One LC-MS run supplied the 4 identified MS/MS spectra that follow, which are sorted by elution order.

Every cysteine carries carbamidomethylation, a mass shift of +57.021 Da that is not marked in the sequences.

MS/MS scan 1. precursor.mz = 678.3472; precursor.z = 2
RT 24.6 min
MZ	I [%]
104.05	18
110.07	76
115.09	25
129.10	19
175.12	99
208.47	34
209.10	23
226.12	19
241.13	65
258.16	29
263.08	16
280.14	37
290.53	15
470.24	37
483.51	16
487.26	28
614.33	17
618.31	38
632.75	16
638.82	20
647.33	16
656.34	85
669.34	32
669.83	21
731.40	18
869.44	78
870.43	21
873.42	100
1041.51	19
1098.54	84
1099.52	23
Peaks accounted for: 175.12 y1 +R | 487.26 y4 +PQS | 618.31 y5 +M | 873.42 y8 +PSA | 1041.51 y10 +PA | 1098.54 y11 +G | 258.16 b2 +TR | 869.44 b9 | 470.24 y4-NH3 | 241.13 b2-NH3 | 669.34 precursor-H2O++ | 669.83 precursor-NH3++ | 226.12 int PQ | 104.05 imm M
Rank 1: TRGPAPSAMPQSR
Certainty: 99%
Other candidates: none found

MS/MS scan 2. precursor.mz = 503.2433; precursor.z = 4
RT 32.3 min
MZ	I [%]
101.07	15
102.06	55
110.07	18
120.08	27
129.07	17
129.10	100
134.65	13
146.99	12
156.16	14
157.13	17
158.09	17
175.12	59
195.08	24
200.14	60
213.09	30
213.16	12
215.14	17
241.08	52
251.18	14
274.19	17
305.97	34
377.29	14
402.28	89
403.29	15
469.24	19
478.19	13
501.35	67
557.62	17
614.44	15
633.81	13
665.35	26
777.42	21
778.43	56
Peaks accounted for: 175.12 y1 +R | 274.19 y2 +V | 402.28 y3 +K | 501.35 y4 +V | 251.18 y4++ | 614.44 y5 +L | 158.09 y1-NH3 | 241.08 b2-NH3 | 101.07 a1 | 102.06 imm E
Rank 1: QEEEM[+15.9949]M[+15.9949]AKEEELVKVR
Certainty: 90%
Other candidates: none found

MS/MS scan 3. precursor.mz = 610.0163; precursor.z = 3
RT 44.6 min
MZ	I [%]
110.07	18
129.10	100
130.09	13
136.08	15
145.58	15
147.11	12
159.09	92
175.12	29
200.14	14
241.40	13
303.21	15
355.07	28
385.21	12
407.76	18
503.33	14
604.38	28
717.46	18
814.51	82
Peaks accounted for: 175.12 y1 +R | 303.21 y2 +K | 503.33 y4 +TV | 604.38 y5 +T | 717.46 y6 +L | 814.51 y7 +P | 407.76 y7++ | 159.09 imm W
Rank 1: TKEVLQEWPLTTVKR
Certainty: 90%
Other candidates: none found

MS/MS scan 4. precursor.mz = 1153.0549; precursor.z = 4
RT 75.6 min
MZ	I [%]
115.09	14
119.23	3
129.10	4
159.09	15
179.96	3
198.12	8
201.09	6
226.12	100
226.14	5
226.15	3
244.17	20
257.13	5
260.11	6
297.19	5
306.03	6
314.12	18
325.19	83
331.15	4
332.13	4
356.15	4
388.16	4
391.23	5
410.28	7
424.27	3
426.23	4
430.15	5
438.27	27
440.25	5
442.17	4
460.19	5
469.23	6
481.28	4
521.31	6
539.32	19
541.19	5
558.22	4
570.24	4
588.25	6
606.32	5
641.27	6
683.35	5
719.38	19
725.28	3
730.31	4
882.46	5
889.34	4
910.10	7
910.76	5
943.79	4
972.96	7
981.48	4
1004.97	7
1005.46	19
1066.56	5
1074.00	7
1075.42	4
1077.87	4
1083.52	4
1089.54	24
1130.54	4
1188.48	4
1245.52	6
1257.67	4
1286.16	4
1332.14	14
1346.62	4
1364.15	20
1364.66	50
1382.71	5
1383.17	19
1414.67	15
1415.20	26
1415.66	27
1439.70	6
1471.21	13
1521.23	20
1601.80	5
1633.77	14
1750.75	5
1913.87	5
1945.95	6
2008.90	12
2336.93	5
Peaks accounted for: 244.17 y2 +PK | 391.23 y3 +F | 606.32 y5 +SQ | 882.46 y7 +YL | 1130.54 y9 +M[+15.9949]T | 2008.90 y17 | 1004.97 y17++ | 1364.15 y23++ | 1414.67 y24++ +T | 1471.21 y25++ +I | 201.09 b2 +EA | 332.13 b3 +M | 460.19 b4 +Q | 588.25 b5 +Q | 889.34 b8 +ADD | 1075.42 b9 +W | 1188.48 b10 +L | 1245.52 b11 +G | 129.10 y1-H2O | 226.15 y2-H2O | 972.96 y17-CH4SO++ | 1332.14 y23-CH4SO++ | 314.12 b3-H2O | 442.17 b4-H2O | 570.24 b5-H2O | 641.27 b6-H2O | 325.19 int VPQ | 331.15 int AMQ | 356.15 int PEE | 388.16 int MQQ | 438.27 int PQVI | 469.23 int PEEI | 539.32 int PQVIT | 719.38 int PEEIIH | 159.09 imm W | 1364.66 y23++ M+1
Rank 1: EAMQQADDWLGVPQVITPEEIIHPDVDEHSVM[+15.9949]TYLSQFPK
Certainty: 90%
Other candidates: none found

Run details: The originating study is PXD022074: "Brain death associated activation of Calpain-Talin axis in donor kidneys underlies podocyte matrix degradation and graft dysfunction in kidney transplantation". The sample was prepared from Homo sapiens. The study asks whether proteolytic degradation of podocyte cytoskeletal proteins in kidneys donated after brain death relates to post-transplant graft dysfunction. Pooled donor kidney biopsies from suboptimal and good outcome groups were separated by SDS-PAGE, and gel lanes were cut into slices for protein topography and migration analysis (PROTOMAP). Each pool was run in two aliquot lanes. Conditions of this sample: run type: fraction series; material: kidney cortex biopsy, pooled; fraction: gel slice 04. Digestion enzyme: trypsin. Instrument used: Q Exactive HF.